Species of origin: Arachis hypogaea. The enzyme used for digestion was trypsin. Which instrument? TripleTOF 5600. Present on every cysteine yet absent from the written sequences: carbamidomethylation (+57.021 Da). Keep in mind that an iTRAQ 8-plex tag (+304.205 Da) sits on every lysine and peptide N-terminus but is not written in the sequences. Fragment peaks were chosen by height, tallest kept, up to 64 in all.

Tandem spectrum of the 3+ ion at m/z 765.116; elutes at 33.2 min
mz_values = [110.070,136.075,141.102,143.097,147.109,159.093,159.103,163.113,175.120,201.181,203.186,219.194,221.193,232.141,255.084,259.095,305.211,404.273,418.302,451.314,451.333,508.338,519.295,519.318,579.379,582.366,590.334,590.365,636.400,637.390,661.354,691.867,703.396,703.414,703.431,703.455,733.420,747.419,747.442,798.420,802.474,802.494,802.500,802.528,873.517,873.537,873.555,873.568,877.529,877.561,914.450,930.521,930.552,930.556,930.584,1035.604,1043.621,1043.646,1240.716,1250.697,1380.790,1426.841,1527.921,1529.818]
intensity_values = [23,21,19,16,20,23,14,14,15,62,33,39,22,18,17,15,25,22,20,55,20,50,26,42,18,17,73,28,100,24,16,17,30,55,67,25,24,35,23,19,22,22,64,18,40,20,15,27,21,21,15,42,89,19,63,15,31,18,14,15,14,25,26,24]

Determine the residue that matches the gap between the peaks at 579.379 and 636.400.
Gap: 57.021 | Match: glycine (G) | Residue mass: 57.021

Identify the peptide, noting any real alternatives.
VDALVAGIGTGGTIQGAGK, probability 0.99

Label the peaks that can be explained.
y1	451.31
y2	508.34
y3	579.38
y4	636.40
y6	877.53
y8	1035.60
y11	1250.70
b1	404.27
b2	519.32
b3	590.33
b4	703.43
b5	802.50
b6	873.54
b7	930.56
b8	1043.65
y5-NH3	747.42
b11-H2O	1240.72
intact tag	305.21